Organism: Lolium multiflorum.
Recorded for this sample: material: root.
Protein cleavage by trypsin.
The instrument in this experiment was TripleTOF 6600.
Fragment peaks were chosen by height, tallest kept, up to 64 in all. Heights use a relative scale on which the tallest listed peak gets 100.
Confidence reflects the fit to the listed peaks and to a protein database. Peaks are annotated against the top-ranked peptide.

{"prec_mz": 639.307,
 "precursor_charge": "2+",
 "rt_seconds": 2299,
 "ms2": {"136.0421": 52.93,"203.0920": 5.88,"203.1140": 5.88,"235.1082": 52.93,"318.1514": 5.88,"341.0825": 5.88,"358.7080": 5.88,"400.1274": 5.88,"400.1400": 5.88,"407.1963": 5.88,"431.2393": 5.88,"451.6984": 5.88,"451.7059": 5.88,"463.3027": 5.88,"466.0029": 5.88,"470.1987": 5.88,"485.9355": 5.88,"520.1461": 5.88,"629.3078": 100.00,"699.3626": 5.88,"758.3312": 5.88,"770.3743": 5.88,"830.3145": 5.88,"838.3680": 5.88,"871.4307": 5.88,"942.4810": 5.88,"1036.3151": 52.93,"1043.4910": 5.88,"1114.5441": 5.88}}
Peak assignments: 629.3078 = y5, 758.3312 = y6 +E, 871.4307 = y7 +L, 942.4810 = y8 +A, 1043.4910 = y9 +T, 1114.5441 = y10 +A, 235.1082 = b2 +YA, 407.1963 = b4 +TA, 318.1514 = b3-H2O
Ranking:
- YATALEGFYDK (99%)
Molecular formula: C60H84N12O19; Theoretical neutral mass: 1276.5976 Da; Bond coverage: 6 of 10; Protein: H(+)-transporting two-sector ATPase (QYE76_036411, A0AAD8VQ47); Residues: 392-402; Measured neutral mass: 1276.599 Da